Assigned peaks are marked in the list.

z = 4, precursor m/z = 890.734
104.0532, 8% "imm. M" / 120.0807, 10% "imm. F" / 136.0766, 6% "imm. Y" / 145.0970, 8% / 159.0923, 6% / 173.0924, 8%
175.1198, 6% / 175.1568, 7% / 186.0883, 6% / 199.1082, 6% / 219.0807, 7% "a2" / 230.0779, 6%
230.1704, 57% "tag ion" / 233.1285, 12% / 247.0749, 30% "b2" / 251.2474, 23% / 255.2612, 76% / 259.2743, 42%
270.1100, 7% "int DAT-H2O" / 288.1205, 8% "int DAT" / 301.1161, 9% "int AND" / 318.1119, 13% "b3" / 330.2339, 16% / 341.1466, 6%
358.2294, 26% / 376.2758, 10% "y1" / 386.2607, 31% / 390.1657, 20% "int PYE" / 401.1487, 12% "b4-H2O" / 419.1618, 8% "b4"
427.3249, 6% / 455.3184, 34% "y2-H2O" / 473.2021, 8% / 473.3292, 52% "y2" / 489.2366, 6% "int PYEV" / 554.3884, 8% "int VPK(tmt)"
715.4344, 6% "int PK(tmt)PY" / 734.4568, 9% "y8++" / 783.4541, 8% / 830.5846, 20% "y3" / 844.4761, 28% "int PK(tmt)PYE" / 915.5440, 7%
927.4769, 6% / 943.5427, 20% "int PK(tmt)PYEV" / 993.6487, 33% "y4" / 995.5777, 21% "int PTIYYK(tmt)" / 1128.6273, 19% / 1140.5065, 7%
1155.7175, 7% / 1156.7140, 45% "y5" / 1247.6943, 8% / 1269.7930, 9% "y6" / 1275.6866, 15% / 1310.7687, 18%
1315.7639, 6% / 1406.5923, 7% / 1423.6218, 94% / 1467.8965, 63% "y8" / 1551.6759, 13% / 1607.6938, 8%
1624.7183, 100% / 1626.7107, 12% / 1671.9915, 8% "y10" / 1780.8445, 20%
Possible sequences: {"MDATANDVPK(tmt)PYEVQGFPTIYYK(tmt)PK(tmt)": "90%"}
Formula: C157[13C]12H258N33[15N]3O45S
Calculated monoisotopic mass: 3558.9041 Da
Matched intensity: 46%
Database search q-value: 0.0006
Organism: Mytilus galloprovincialis

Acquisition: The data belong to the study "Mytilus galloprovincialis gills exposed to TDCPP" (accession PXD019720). The origin of the sample is Mytilus galloprovincialis. Recorded for this sample: run type: fraction series; material: gills; mixed conditions: control, solvent control (acetone) and TDCPP 10 µg/L at 7 and 28 days; extract: high pH reversed-phase peptide fraction; fraction: fraction 7. Protease: trypsin. Measurements were performed with LTQ Orbitrap Elite as the instrument.